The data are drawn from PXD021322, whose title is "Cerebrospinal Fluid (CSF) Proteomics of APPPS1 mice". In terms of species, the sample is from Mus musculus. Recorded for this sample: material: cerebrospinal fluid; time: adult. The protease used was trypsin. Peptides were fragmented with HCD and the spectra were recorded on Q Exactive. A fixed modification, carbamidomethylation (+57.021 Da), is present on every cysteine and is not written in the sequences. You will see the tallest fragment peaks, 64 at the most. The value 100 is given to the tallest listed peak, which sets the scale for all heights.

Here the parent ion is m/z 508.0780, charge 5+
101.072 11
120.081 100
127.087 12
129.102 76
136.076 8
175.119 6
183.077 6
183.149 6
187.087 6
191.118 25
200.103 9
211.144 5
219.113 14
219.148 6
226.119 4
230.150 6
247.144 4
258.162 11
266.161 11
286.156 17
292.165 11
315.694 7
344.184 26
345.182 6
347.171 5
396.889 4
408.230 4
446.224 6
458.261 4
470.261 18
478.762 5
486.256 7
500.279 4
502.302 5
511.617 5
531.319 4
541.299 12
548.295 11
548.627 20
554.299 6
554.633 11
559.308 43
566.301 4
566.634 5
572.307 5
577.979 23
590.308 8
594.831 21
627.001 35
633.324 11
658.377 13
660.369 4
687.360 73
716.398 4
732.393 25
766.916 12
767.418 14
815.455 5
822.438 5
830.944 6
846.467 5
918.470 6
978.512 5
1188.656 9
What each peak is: 175.119 y1, 590.308 y5, 687.360 y6, 344.184 y6^2+, 815.455 y7, 408.230 y7^2+, 978.512 y8, 1188.656 y10, 594.831 y10^2+, 396.889 y10^3+, 716.398 y12^2+, 766.916 y13^2+, 511.617 y13^3+, 830.944 y14^2+, 554.299 y14^3+, 577.979 y15^3+, 627.001 y16^3+, 230.150 b2, 446.224 b4, 559.308 b5, 658.377 b6, 822.438 y14-17^2+, 541.299 b5-18, 183.149 int PI-28, 191.118 int FA-28, 200.103 int AQ, 211.144 int PI, 219.113 int FA, 219.148 int VF-28, 247.144 int VF, 292.165 int YK, 347.171 int FAQ, 458.261 int KESL, 502.302 int KPIY, 101.072 immonium Q, 120.081 immonium F, 136.076 immonium Y, 554.633 y14^3+ M+1, 767.418 y13^2+ M+1
Proposed sequence: TKESLVFAQTDKPIYKPGQMVR 99%
PTMs: none
Mass error: +0.7 ppm
Intensity explained: 67%
Backbone bonds with an ion: 14 of 21
Protein match: Alpha-2-macroglobulin-P (A2m, Q6GQT1)
Residues: 130-151
Order not fixed by the main ion series: T1-K2, E3-S4, D11-K12, P13-I14, G18-V21